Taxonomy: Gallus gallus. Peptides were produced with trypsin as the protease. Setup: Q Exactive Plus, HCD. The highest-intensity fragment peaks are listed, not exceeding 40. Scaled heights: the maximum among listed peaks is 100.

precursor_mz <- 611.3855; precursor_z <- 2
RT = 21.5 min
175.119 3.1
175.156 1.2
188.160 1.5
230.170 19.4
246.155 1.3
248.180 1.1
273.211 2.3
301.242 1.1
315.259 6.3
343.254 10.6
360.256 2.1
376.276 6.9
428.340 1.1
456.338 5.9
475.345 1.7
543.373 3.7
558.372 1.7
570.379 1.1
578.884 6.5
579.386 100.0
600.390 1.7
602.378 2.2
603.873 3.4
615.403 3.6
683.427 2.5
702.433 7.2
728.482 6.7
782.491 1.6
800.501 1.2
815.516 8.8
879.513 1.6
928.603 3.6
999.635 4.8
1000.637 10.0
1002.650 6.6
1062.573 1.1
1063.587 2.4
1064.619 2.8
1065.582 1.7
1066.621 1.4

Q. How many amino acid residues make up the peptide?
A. The peptide has 7 residues.

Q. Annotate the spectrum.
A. 376.276 (y1 +K[+229.1629]); 475.345 (y2 +V); 879.513 (y6); 343.254 (b1 +[+229.1629]-L); 456.338 (b2 +L); 543.373 (b3 +S); 600.390 (b4 +G); 615.403 (y4-CH4SO); 702.433 (y5-CH4SO); 815.516 (y6-CH4SO); 683.427 (b5-CH4SO); 782.491 (b6-CH4SO); 315.259 (a1); 428.340 (a2); 579.386 (precursor-CH4SO^2+); 602.378 (precursor-H2O^2+); 230.170 (whole tag)

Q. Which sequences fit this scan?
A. {"[+229.1629]-LLSGM[+15.9949]VK[+229.1629]": "confident"}